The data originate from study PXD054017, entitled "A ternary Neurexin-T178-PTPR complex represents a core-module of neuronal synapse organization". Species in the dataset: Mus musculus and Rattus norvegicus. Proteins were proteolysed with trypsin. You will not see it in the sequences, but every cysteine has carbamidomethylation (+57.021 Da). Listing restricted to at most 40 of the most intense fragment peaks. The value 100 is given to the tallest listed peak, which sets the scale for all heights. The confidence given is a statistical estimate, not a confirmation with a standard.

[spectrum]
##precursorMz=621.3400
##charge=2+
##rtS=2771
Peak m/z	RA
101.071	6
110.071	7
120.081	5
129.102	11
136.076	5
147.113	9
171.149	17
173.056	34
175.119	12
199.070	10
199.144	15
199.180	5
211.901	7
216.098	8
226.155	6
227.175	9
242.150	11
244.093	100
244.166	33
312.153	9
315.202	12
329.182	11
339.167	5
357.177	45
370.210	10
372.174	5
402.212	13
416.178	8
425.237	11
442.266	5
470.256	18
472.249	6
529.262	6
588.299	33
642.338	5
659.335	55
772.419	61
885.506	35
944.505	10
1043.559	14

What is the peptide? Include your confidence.
DGALLIAGSEAPK (99%)

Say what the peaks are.
b3 at 244.093; y8 at 772.419; y7 at 659.335; b4 at 357.177; y9 at 885.506; b2 at 173.056; y6 at 588.299; y2 at 244.166; b5 at 470.256; y3 at 315.202; y1-H2O at 129.102; a4 at 329.182; GAL internal at 242.150; LL internal at 227.175; y1 at 147.113; a3 at 216.098; y2-H2O at 226.155; a5 at 442.266; b4-H2O at 339.167; LL-CO internal at 199.180